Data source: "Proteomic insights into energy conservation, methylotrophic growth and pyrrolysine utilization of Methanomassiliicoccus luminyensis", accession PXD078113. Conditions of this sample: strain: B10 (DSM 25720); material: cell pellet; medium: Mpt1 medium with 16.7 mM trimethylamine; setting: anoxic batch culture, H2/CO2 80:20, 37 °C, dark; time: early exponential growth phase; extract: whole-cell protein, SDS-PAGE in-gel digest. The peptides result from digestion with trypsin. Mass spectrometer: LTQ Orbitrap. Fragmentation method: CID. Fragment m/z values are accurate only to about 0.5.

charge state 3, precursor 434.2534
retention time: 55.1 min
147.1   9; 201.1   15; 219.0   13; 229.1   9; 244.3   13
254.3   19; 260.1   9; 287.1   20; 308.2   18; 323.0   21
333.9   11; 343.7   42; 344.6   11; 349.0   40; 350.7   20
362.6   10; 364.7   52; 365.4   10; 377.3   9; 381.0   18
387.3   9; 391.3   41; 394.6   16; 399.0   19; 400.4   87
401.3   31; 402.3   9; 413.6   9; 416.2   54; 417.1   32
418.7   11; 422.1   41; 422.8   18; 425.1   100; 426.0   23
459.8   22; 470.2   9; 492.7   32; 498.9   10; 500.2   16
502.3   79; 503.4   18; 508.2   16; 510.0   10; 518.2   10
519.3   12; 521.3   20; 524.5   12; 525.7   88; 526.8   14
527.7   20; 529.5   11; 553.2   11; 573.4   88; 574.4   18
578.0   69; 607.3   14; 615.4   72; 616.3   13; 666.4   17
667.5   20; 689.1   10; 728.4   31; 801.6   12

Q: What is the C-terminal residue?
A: Lysine, i.e. K.

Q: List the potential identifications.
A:
- RPFVDIANQLK: 0.90

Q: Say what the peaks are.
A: y5 (573.4) | b7²⁺ (400.4) | y4 (502.3) | b5 (615.4) | b10²⁺ (578.0) | b6²⁺ (364.7) | y6²⁺ (343.7) | b6 (728.4) | b9²⁺ (521.3) | y5²⁺ (287.1) | b2 (254.3) | y4 M+1 (503.4) | b5²⁺ (308.2) | y5 M+1 (574.4) | b3²⁺ (201.1) | b5 M+1 (616.3) | y7 (801.6) | y9²⁺ (524.5) | y2 (260.1) | y1 (147.1)

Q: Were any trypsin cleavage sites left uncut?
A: Missed sites: 0.

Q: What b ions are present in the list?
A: b2, b3, b5, b6, b7, b9 and b10.